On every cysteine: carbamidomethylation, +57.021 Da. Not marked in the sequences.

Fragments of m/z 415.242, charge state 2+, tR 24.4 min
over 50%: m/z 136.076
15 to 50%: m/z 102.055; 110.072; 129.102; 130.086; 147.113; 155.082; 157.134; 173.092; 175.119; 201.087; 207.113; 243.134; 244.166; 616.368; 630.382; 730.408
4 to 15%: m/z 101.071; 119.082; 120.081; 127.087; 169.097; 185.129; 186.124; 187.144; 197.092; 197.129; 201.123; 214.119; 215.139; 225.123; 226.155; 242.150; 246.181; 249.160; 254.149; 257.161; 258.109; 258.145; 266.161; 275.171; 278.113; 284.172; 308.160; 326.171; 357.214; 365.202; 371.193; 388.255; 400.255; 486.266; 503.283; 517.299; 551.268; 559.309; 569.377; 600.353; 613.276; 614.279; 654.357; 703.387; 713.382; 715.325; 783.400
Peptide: VNLQEVK 99%
Matched intensity: 24% | Backbone bonds with an ion: 5 of 6 | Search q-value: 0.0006 | Species: Mus musculus | Neutral mass: 828.469 Da | Stretches of unproven order: Q4-E5
Fragment ions: y1-H2O+ at 129.102, y1+ at 147.113, immonium E at 102.055, y6+ at 730.408, y1-NH3+ at 130.086, y5+ at 616.368, b2+ at 214.119, y6-NH3+ at 713.382, y2+ at 246.181, immonium Q at 101.071, y3-H2O+ at 357.214, y4+ at 503.283, a2+ at 186.124, b2-NH3+ at 197.092

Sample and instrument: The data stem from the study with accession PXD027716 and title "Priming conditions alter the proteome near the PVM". Sample species: Mus musculus. Sample conditions: strain: T. gondii ME49 expressing GFP and luciferase; material: bone marrow-derived dendritic cells; treatment: Toxoplasma gondii infection; time: 2 h post-infection. Proteolysis was carried out with trypsin. Instrument: Q Exactive HF (fragmentation by HCD).